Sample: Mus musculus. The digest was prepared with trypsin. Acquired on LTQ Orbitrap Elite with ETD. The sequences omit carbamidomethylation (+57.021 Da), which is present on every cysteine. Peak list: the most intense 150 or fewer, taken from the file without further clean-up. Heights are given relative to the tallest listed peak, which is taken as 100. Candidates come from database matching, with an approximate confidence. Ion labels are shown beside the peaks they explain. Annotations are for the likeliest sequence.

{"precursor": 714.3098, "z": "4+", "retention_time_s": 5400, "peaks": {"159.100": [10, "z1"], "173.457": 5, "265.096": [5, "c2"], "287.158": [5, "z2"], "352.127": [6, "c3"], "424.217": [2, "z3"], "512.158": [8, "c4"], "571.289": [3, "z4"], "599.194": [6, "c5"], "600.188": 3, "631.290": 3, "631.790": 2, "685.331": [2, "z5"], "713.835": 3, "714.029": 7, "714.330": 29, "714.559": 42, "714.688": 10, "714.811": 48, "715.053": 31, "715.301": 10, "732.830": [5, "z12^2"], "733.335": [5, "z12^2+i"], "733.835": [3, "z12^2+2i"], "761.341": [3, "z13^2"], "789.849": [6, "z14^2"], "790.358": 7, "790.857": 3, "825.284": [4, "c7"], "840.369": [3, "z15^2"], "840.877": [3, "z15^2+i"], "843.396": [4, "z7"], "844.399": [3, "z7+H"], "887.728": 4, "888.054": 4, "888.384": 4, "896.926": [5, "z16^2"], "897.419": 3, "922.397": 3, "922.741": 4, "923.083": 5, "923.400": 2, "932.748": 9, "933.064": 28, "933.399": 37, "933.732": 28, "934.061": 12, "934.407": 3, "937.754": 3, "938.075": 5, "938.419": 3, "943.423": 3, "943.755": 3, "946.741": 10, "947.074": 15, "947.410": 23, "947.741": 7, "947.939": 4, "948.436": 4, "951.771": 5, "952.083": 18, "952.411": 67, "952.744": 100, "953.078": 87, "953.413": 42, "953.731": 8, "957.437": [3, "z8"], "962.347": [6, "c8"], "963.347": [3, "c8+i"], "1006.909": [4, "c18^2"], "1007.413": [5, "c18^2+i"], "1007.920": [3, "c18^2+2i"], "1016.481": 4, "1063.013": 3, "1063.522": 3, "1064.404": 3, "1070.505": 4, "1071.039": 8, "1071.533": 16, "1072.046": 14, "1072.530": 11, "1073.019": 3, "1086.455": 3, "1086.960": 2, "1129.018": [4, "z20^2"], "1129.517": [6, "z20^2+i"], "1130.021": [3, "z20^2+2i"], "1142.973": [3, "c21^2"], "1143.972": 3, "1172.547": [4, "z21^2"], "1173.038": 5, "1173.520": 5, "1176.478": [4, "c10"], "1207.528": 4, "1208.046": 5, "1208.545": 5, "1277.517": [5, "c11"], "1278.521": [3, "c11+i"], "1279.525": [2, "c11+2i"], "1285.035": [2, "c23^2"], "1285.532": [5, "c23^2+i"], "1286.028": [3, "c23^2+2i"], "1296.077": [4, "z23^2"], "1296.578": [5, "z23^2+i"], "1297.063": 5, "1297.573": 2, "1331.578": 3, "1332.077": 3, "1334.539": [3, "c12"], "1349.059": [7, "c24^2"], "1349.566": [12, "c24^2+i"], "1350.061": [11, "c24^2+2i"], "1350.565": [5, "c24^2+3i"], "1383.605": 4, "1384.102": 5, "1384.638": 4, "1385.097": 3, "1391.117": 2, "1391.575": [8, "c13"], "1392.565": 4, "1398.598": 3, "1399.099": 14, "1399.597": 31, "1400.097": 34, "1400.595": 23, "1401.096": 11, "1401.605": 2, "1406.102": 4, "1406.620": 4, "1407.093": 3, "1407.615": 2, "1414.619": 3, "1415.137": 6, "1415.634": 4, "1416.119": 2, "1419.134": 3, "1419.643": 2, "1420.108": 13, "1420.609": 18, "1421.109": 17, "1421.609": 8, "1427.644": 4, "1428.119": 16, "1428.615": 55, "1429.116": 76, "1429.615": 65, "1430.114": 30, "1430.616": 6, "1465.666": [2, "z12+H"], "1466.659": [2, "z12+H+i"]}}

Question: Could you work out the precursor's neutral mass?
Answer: 2853.210 Da, calculated as (m/z − 1.00728) × 4.

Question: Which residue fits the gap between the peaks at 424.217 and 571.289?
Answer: Observed 147.072, residue mass 147.068, matched to phenylalanine (F).

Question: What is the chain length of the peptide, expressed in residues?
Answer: Residues: 25.

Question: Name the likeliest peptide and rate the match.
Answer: SCSCSEPHTLTGGLCFSNTGNFHQR
P(correct): 0.99

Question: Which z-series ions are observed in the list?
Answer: z1, z2, z3, z4, z5, z7, z8, z12, z13, z14, z15, z16, z20, z21 and z23.

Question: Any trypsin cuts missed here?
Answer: There are none.

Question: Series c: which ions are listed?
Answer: c2, c3, c4, c5, c7, c8, c10, c11, c12, c13, c18, c21, c23 and c24.

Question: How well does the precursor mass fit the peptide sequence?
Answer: Error +2.9 ppm vs. calculated m/z 714.3077.